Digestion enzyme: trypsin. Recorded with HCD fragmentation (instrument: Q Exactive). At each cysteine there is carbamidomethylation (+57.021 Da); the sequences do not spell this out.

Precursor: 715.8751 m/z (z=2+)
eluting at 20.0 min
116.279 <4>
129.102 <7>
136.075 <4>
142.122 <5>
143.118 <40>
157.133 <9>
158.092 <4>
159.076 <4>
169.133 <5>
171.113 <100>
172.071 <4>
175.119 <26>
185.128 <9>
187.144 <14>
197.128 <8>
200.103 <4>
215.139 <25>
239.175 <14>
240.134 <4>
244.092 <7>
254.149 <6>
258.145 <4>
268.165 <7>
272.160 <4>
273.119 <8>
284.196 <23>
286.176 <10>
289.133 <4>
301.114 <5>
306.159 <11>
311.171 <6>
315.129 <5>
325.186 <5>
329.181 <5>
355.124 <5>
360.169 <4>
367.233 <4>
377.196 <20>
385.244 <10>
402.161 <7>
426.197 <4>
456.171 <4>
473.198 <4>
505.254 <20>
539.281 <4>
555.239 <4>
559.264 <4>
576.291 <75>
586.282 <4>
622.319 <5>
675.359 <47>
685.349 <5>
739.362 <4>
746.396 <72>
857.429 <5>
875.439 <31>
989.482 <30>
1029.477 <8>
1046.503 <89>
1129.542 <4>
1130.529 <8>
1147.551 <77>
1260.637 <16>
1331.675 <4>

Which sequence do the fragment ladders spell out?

Precursor neutral mass is 1429.736 Da (m/z 715.8751, charge state 2+).

With water plus a proton (19.018) as the starting point, the y ladder from the C-terminus reads:
y1 175.119: +156.101 = R
y2 306.159: +131.040 = M
y3 377.196: +71.037 = A
y4 505.254: +128.058 = Q
y5 576.291: +71.037 = A
y6 675.359: +99.068 = V
y7 746.396: +71.037 = A
y8 875.439: +129.043 = E
y9 989.482: +114.043 = N
y10 1046.503: +57.021 = G
y11 1147.551: +101.048 = T
y12 1260.637: +113.086 = L/I
y13 1331.675: +71.038 = A
Delta mass, final y ion to intact peptide (MH+): 99.07 = V

Beginning at a proton (1.007), read the b ions from the N-terminus:
b2 171.113: +170.106 = tentatively A + V, or G + L/I, order unknown
b3 284.196: +113.083 = L/I
b4 385.244: +101.048 = T
b? 685.349: +300.105 = tentatively H + Y, or N + W, order unknown

The matching peptide is VALTGNEAVAQAMR; 1429.735 Da is its calculated mass. Note that the steps do not separate L from I.

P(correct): 99%
Labelled peaks: 175.119: y1, 306.159: y2, 377.196: y3, 505.254: y4, 576.291: y5, 675.359: y6, 746.396: y7, 875.439: y8, 989.482: y9, 1046.503: y10, 1147.551: y11, 1260.637: y12, 1331.675: y13, 171.113: b2, 284.196: b3, 385.244: b4, 685.349: b7, 158.092: y1-NH3, 289.133: y2-NH3, 360.169: y3-NH3, 559.264: y5-NH3, 857.429: y8-H2O, 1029.477: y10-NH3, 1129.542: y11-H2O, 1130.529: y11-NH3, 367.233: b4-H2O, 539.281: b6-NH3, 739.362: b8-NH3, 143.118: a2, 157.133: internal AL-CO, 159.076: internal TG, 172.071: internal GN, 185.128: internal AL, 187.144: internal LT-CO, 197.128: internal LT-H2O, 200.103: internal AQ, 215.139: internal LT, 244.092: internal NE, 254.149: internal LTG-H2O, 268.165: internal ALT-H2O, 272.160: internal LTG, 273.119: internal TGN, 286.176: internal ALT, 301.114: internal GNE, 315.129: internal NEA, 402.161: internal TGNE